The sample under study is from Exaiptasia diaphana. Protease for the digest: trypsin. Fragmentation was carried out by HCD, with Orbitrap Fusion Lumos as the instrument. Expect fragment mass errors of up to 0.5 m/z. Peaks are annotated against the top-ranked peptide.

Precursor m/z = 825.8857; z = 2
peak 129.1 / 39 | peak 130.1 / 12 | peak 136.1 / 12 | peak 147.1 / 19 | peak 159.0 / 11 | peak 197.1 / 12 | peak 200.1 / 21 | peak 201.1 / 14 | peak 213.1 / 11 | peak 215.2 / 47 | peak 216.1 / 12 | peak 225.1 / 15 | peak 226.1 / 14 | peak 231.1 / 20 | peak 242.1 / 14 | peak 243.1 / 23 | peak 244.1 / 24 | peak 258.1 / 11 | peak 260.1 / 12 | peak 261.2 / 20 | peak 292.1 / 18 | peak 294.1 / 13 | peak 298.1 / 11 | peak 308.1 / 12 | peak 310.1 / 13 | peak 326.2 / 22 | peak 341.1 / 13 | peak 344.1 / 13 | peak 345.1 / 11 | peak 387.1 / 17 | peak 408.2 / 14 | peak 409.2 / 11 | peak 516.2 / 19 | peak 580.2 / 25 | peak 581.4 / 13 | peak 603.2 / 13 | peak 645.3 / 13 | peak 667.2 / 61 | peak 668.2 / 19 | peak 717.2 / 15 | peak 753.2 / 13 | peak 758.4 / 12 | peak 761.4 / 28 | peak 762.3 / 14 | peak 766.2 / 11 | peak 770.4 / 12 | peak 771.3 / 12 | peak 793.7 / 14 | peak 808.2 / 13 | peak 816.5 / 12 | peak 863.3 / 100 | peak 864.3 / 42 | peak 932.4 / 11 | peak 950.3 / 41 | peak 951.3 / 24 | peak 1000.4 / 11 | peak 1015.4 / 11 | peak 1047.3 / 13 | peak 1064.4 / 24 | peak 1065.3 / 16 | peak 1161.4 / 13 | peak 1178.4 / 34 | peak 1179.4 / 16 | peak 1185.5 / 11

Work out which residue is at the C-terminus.
Lysine (K).

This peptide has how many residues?
14 residues.

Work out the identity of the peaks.
y1	147.1
y2	261.2
y3	408.2
y4	580.2
y5	667.2
y6	766.2
y7	863.3
y8	950.3
y9	1064.4
y10	1178.4
y13 2+	761.4
b2	243.1
b3	344.1
y1-H2O	129.1
y2-NH3	244.1
y8-H2O	932.4
b2-H2O	225.1
b3-H2O	326.2
b7-H2O	770.4
b7-NH3	771.3
a2	215.2
y5 isotope	668.2
y7 isotope	864.3
y8 isotope	951.3
y9 isotope	1065.3
y10 isotope	1179.4

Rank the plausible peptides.
ELTENNSPVSD[Carbamidomethyl]FNK (very likely)